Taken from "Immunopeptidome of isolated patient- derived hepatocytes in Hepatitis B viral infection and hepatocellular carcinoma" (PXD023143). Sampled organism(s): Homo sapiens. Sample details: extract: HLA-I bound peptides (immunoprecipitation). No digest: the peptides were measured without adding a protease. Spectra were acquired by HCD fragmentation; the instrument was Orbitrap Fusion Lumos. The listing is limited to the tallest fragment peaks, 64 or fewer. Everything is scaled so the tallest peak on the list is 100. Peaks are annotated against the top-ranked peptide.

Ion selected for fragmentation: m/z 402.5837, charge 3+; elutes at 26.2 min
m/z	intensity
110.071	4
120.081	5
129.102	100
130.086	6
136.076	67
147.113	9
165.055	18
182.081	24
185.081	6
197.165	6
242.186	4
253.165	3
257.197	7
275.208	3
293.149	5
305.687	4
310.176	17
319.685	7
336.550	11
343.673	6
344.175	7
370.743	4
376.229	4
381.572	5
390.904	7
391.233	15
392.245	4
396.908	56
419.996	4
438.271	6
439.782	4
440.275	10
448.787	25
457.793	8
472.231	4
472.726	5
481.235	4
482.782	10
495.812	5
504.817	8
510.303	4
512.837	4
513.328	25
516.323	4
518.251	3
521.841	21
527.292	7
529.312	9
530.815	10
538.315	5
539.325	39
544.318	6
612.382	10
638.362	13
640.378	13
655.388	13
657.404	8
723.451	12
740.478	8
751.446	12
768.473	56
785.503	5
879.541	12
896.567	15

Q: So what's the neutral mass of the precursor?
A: The neutral mass is 1204.729 Da, from (m/z − 1.00728) × 3.

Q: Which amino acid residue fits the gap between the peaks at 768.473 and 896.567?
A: It works out to 128.094, which fits lysine (K) (residue mass 128.095).

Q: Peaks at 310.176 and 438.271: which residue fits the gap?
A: Gap: 128.095 | Match: lysine (K) | Residue mass: 128.095

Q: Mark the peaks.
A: imm. Y 136.08, y1 182.08, b2 242.19, KK internal 257.20, y2-NH3 293.15, y2 310.18, b5-NH3++ 319.69, b6-NH3++ 376.23, precursor-NH3+++ 396.91, y3 438.27, b7-H2O++ 439.78, b7-NH3++ 440.28, b7++ 448.79, y7++ 482.78, b4-NH3 510.30, b8++ 512.84, IREQ internal 527.29, y8-NH3++ 530.82, y8++ 539.33, b5-NH3 638.36, b5 655.39, a6 740.48, b6-NH3 751.45, b6 768.47, b7-NH3 879.54, b7 896.57

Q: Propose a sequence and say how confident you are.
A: KIREQIKKY [99%]

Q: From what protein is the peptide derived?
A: Eukaryotic translation initiation factor 5 (EIF5, P55010), residues 288 to 296.

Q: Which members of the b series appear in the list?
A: b2, b5, b6, b7 and b8.

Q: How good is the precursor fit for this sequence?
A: The theoretical m/z is 402.5837, which gives an error of +0.1 ppm.

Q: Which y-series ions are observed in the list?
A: y1, y2, y3, y7 and y8.